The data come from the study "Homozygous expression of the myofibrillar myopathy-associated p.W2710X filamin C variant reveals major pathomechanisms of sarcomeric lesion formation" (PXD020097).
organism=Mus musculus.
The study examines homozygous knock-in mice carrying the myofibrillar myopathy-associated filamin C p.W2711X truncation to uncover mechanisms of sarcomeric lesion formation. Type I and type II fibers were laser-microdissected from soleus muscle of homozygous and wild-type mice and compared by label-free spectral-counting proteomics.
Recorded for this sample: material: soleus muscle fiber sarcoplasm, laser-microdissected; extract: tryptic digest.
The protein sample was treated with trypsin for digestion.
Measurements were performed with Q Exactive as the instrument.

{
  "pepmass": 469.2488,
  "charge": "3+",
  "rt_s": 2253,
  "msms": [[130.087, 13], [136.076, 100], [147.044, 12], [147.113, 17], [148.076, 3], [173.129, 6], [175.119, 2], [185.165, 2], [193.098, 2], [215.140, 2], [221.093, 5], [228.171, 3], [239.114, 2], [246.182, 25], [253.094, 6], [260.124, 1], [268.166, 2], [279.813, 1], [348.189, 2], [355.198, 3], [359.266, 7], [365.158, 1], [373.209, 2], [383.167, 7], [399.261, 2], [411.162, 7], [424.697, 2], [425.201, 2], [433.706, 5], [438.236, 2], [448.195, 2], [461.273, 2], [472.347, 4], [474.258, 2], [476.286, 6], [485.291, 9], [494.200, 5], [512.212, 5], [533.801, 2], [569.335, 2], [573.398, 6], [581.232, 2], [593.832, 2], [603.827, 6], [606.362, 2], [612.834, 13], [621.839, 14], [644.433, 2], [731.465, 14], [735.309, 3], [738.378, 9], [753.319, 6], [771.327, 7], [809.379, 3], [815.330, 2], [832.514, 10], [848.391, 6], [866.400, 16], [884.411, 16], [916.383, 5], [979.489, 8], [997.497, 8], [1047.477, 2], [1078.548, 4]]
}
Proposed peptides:
* YGTDHTSATLIVK: 99%
Chemical formula: C62H100N16O21
Calculated monoisotopic mass: 1404.7249 Da
Precursor mass error: -0.2 ppm
Backbone bonds with an ion: 11 of 12
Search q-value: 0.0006
Protein: Titin (Ttn, A2ASS6)
Location: 1789-1801
Precursor neutral mass: 1404.725 Da
Order not shown by the fragments: T3-D4
Peak annotations: y1-NH3 at 130.087, immonium Y at 136.076, y1 at 147.113, a2 at 193.098, int. TL at 215.140, b2 at 221.093, y2-H2O at 228.171, int. HT at 239.114, y2 at 246.182, int. DH at 253.094, int. TSA at 260.124, y3 at 359.266, int. SATL at 373.209, int. ATLI at 399.261, int. GTDH at 411.162, y4 at 472.347, y9-H2O²⁺ at 476.286, y9²⁺ at 485.291, y10-H2O²⁺ at 533.801, y5 at 573.398, y12-H2O²⁺ at 612.834, y12²⁺ at 621.839, y6 at 644.433, y7 at 731.465, b8-H2O at 815.330, y8 at 832.514, b9-H2O at 916.383, b10 at 1047.477